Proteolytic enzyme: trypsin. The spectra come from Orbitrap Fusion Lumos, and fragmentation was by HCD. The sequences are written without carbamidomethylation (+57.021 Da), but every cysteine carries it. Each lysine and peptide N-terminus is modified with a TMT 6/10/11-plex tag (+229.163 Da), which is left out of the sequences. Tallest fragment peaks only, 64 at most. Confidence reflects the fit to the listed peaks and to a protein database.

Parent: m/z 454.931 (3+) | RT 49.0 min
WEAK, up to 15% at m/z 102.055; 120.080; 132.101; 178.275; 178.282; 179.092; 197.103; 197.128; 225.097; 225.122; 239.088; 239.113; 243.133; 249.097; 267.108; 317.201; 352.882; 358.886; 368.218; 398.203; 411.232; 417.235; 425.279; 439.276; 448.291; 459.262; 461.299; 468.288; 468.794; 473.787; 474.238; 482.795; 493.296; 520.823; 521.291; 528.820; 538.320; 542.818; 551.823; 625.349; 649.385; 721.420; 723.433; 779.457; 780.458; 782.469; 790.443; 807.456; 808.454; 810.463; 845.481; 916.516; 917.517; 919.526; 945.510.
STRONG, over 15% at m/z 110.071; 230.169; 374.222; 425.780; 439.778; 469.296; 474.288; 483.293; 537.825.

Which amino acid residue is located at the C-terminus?
Leucine or isoleucine, written L/I.

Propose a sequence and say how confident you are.
SGFKSHEL
Est. probability: 0.99

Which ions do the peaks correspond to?
ion	m/z
Imm-E	102.06
Imm-H	110.07
Imm-F	120.08
y1	132.10
int. SH-CO	197.10
int. SH	225.10
intact tag	230.17
int. HE-CO	239.11
y2-H2O	243.13
int. HE-H2O	249.10
int. HE	267.11
b1	317.20
b2	374.22
y3	398.20
b4²⁺	439.78
b5-H2O²⁺	474.29
b5²⁺	483.29
a3	493.30
b3	521.29
b6-H2O²⁺	542.82
b6²⁺	551.82
int. GFKS	649.39

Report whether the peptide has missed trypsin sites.
No cut occurred after K4, so the count is 1.